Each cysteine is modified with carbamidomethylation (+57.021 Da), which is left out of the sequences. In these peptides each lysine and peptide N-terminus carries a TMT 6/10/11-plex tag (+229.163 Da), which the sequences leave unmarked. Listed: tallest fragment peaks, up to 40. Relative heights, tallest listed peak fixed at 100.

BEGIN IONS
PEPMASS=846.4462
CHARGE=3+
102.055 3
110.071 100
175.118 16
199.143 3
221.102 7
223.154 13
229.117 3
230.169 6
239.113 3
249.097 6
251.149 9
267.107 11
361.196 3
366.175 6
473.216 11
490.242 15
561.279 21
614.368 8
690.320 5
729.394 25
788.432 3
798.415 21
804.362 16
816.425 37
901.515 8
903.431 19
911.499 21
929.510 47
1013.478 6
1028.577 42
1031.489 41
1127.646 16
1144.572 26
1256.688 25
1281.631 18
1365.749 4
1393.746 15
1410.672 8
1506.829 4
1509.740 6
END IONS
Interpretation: GLDVDSLVVEHIQVNEAPSMR
Match confidence: firm, 99%
Mods: only the fixed ones | Theoretical neutral mass: 2536.3158 Da | Share of listed intensity explained: 98% | Bond coverage: 15 of 20 | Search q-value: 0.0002 | Observed mass: 2536.317 Da
Fragment annotation:
102.055,E immonium
110.071,H immonium
175.118,y1
199.143,int(VV)
223.154,int(HI-CO)
229.117,int(LD)
230.169,intact tag
239.113,int(EH-CO)
249.097,int(EH-H2O)
251.149,int(HI)
267.107,int(EH)
366.175,int(VEH)
473.216,y4-NH3
490.242,y4
561.279,y5
614.368,b4
690.320,y6
729.394,b5
788.432,a6
798.415,b6-H2O
804.362,y7
816.425,b6
901.515,a7
903.431,y8
911.499,b7-H2O
929.510,b7
1013.478,y9-H2O
1028.577,b8
1031.489,y9
1127.646,b9
1144.572,y10
1256.688,b10
1281.631,y11
1365.749,a11
1393.746,b11
1410.672,y12
1506.829,b12
1509.740,y13

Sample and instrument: organism=Nematostella vectensis. Recorded for this sample: material: decellularized mesoglea (extracellular matrix). The digesting enzyme was trypsin. Recorded on Q Exactive.